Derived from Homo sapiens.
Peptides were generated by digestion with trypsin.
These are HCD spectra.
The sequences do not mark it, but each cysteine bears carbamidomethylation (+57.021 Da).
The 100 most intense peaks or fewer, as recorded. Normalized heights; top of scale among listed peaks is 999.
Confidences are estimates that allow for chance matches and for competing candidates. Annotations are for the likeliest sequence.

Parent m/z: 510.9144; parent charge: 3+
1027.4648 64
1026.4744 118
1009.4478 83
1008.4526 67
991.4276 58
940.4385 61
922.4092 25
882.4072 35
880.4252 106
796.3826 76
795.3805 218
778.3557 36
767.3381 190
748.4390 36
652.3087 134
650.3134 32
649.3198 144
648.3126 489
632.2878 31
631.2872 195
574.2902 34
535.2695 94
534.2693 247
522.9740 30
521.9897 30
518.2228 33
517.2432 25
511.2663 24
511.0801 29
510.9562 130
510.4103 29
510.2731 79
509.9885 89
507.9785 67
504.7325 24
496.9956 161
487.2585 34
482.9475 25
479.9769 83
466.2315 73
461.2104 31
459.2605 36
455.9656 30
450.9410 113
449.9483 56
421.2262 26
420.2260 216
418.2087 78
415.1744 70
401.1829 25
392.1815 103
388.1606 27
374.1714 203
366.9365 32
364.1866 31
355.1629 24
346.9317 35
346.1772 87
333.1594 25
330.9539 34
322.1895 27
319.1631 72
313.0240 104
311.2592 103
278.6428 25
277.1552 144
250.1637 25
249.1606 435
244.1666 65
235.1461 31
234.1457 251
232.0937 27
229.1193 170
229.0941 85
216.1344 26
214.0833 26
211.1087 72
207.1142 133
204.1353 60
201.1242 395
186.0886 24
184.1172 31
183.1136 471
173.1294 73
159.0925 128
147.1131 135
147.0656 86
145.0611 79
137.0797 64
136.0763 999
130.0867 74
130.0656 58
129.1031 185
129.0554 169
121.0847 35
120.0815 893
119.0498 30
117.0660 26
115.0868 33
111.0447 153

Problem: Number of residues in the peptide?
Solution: Peptide length = 13 residues.

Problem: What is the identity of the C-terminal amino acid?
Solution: Lysine (K)

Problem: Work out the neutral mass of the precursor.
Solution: First m/z − 1.00728, then × 3: 1529.721 Da.

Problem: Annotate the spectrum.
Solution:
- SG-28 internal, 117.0660
- imm. F, 120.0815
- imm. F+i, 121.0847
- y1-18, 129.1031
- y1-17, 130.0867
- imm. Y, 136.0763
- imm. Y+i, 137.0797
- SG internal, 145.0611
- y1, 147.1131
- imm. W, 159.0925
- a2, 201.1242
- b2-18, 211.1087
- SGS-18 internal, 214.0833
- y2-18, 216.1344
- NN internal, 229.0941
- b2, 229.1193
- SGS internal, 232.0937
- y2, 234.1457
- YL-28 internal, 249.1606
- YL-28 internal+i, 250.1637
- YL internal, 277.1552
- a3, 364.1866
- b3-18, 374.1714
- NWS internal, 388.1606
- b3, 392.1815
- NNW internal, 415.1744
- y3, 420.2260
- y3+i, 421.2262
- b4-18, 487.2585
- y9-18^2, 504.7325
- y4-17, 517.2432
- y4, 534.2693
- y4+i, 535.2695
- b5-18, 574.2902
- y5-17, 631.2872
- y5-17+i, 632.2878
- y5, 648.3126
- y5+i, 649.3198
- y6-17, 778.3557
- y6, 795.3805
- y6+i, 796.3826
- y7, 882.4072
- y8-17, 922.4092
- y9-18, 1008.4526
- y9-17, 1009.4478
- y9, 1026.4744

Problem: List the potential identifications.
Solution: EVYLSGSFNNWSK
Estimated confidence: 99%

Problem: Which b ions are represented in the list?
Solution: b2 and b3.

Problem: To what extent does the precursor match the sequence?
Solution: Expected m/z 510.9123; deviation +4.1 ppm.

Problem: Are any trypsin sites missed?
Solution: None present.